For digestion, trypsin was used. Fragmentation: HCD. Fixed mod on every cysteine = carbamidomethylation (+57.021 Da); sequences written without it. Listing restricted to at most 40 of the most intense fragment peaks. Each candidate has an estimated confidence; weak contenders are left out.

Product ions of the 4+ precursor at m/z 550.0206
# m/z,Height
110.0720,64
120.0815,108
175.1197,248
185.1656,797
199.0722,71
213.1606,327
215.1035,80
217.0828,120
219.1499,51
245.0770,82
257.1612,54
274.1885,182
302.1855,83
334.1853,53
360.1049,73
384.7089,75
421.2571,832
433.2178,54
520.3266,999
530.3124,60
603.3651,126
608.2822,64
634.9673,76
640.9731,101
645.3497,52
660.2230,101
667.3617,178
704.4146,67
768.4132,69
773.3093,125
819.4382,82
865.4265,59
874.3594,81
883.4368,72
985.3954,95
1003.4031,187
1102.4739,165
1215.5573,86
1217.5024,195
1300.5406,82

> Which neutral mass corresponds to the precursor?
Mass (neutral) 2196.053 Da, computed as (m/z − 1.00728) × 4.

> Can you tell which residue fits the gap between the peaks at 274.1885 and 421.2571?
A difference of 147.0686 is observed; it matches phenylalanine (F), residue mass 147.0684.

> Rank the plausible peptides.
  IVDEDYHLTEVDTM[Oxidation]VFVR (99%)

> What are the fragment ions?
y4 = 520.3266, y3 = 421.2571, a2 = 185.1656, b2 = 213.1606, y1 = 175.1197, y2 = 274.1885, y5 = 667.3617, y5-CH4SO = 603.3651, int DT = 217.0828, F immonium = 120.0815, b10 = 1215.5573, y5-CH4SO²⁺ = 302.1855, y7-CH4SO = 819.4382, int DE = 245.0770, int VD = 215.1035, y6²⁺ = 384.7089, int DED = 360.1049, y7 = 883.4368, int DT-H2O = 199.0722, y6 = 768.4132, y6-CH4SO = 704.4146, b10²⁺ = 608.2822, H immonium = 110.0720, y7-H2O = 865.4265, y7-H2O²⁺ = 433.2178, y2-NH3 = 257.1612, y5²⁺ = 334.1853

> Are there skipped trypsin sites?
None present.

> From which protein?
Myosin light chain kinase 2, skeletal/cardiac muscle (MYLK2, Q9H1R3), residues 371 to 388.

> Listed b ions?
b2 and b10.